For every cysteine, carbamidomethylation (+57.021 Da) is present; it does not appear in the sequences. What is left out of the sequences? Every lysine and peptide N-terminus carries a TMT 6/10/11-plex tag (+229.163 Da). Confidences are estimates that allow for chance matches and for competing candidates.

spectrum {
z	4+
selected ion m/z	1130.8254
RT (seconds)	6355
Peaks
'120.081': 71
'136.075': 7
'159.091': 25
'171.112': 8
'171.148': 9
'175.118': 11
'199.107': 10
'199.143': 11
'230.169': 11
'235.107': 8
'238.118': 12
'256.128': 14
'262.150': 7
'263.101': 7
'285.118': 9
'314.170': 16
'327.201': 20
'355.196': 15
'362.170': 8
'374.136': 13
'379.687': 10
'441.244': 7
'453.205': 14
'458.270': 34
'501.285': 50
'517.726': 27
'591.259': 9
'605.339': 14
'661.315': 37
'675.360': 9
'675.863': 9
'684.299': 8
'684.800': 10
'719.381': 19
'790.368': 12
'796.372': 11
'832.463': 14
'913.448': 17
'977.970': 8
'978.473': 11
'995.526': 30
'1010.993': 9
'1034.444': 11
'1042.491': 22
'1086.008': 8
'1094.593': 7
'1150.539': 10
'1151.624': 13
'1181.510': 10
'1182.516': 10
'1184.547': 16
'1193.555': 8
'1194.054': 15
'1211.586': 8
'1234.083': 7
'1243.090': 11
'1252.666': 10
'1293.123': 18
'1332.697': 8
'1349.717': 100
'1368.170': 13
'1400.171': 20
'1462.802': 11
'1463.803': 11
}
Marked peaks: 120.081 (imm. F); 136.075 (imm. Y); 159.091 (imm. W); 171.112 (internal PT-CO); 171.148 (internal VV-CO); 175.118 (y1); 199.107 (internal PT); 199.143 (internal VV); 230.169 (intact tag); 235.107 (internal DF-CO); 238.118 (internal PTG-H2O); 256.128 (internal PTG); 262.150 (y2); 263.101 (internal DF); 314.170 (internal VVD); 355.196 (internal PTGV); 362.170 (internal VDF); 374.136 (internal PM(+15.99)E); 441.244 (y4-NH3); 458.270 (y4); 501.285 (b3); 605.339 (y5); 661.315 (b4); 675.360 (y12++); 675.863 (y12++ iso1); 719.381 (y6); 832.463 (y7); 913.448 (b11++); 977.970 (b12++); 978.473 (b12++ iso1); 995.526 (y8); 1034.444 (b7); 1042.491 (b13++); 1086.008 (b14++); 1094.593 (y9); 1151.624 (y10); 1181.510 (b8); 1182.516 (b8 iso1); 1184.547 (b16-H2O++); 1193.555 (b16++); 1194.054 (b16++ iso1); 1234.083 (b17-H2O++); 1243.090 (b17++); 1252.666 (y11); 1332.697 (y12-NH3); 1349.717 (y12); 1462.802 (y13); 1463.803 (y13 iso1)
Peptide call: GVDCPM(+15.99)EFWTKEESQSVVVDFLLPTGVYLNFPVSR (confidence 99%)
Modified residues: oxidation on M6; Monoisotopic mass: 4519.2849 Da; Precursor mass error: -2.8 ppm; Intensity explained: 79%; Bond coverage: 22 of 34; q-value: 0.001; Observed mass: 4519.272 Da; Specificity: one end was not made by the enzyme

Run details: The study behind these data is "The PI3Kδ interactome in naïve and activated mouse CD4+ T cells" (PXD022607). The origin of the sample is Mus musculus. Cleavage enzyme: trypsin. Instrument: Q Exactive Plus; fragmentation: HCD.